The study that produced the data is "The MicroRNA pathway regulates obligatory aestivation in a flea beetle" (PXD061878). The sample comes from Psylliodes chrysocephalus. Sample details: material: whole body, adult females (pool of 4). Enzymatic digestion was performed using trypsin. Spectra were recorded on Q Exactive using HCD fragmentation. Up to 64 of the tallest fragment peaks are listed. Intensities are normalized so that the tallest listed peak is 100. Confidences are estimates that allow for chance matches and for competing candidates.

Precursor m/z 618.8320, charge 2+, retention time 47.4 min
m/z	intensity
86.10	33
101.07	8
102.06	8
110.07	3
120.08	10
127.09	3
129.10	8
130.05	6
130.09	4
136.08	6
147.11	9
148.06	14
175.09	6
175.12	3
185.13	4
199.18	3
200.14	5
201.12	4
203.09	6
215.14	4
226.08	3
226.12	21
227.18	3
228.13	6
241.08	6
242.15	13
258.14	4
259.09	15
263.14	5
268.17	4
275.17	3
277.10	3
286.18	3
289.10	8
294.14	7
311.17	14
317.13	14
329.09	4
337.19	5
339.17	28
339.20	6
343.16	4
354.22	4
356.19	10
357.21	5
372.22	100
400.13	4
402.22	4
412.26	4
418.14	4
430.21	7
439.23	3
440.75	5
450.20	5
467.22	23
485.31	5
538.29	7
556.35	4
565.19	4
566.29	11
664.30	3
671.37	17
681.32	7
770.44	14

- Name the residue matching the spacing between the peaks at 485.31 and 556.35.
  The gap comes to 71.04. The residue that fits is alanine (A), residue mass 71.04.

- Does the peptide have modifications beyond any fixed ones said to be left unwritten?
  Yes: cyclisation to pyroglutamate on the N-terminus.

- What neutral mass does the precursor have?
  The expression (m/z − 1.00728) × 2 evaluates to 1235.649 Da.

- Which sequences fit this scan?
  (-17.03)-QNLQVDAIPQK, probability 99%

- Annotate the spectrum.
  372.22 → y(3)
86.10 → imm(L/I)
339.17 → b(3)
467.22 → b(4)
226.12 → int. PQ
671.37 → y(6)
311.17 → a(3)
770.44 → y(7)
242.15 → int. LQ
566.29 → b(5)
356.19 → int. NLQ
147.11 → y(1)
101.07 → imm(Q)
129.10 → y(1)-H2O
681.32 → b(6)
538.29 → a(5)
228.13 → int. NL
339.20 → int. IPQ
450.20 → b(4)-NH3
485.31 → y(4)
200.14 → int. NL-CO
440.75 → y(8)-H2O^2
556.35 → y(5)
343.16 → int. QVD
185.13 → int. AI
258.14 → y(2)-NH3
354.22 → y(3)-H2O
130.09 → y(1)-NH3
275.17 → y(2)
226.08 → b(2)
664.30 → b(6)-NH3
439.23 → a(4)